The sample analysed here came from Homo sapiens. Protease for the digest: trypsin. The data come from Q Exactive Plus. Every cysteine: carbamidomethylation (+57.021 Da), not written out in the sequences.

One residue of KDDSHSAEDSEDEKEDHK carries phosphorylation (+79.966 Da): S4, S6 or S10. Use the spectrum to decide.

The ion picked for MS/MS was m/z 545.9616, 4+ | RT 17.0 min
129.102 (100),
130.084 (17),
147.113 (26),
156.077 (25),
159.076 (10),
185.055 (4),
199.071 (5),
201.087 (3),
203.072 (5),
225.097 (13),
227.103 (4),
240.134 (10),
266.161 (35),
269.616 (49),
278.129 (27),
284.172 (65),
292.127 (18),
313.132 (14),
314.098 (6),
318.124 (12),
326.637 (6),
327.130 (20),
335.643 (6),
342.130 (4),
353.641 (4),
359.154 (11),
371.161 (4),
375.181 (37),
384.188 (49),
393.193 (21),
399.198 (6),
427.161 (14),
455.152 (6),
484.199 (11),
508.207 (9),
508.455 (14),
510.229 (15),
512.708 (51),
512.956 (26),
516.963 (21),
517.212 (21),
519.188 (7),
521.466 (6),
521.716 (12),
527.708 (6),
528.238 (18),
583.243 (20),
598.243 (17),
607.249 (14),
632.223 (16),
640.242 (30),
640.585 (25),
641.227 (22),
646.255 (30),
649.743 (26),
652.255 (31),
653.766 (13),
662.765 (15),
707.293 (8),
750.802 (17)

The modification is placed on S10, which gives KDDSHSAEDS[Phospho]EDEKEDHK. The assignment to S10 agrees with b6^2 at 335.643 and b7^2 at 371.161, while the assignment to S6 does not. ion(s): b5^2 at 292.127, b6^2 at 335.643 and b5 at 583.243 | fits: S10 | does not fit: S4.

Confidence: 0.98
Annotated peaks:
y1-H2O: 129.102
y2: 284.172
y6-H2O^2: 384.188
y2-H2O: 266.161
b12-H3PO4^2: 649.743
y1: 147.113
y6^2: 393.193
b5: 583.243
b6-NH3^2: 327.130
y4: 528.238
b5^2: 292.127
y13-H3PO4^2: 750.802
y1-NH3: 130.084
y4-H2O: 510.229
y10-H3PO4^2: 607.249
p-H3PO4^4 iso1: 521.716
b3: 359.154
y12-H3PO4^2: 707.293
p-H3PO4^4: 521.466
internal-DDSH: 455.152
b10-H3PO4^2: 527.708
b6^2: 335.643
b6-H2O^2: 326.637
y3: 399.198
b3-NH3: 342.130
b2-NH3: 227.103
b7^2: 371.161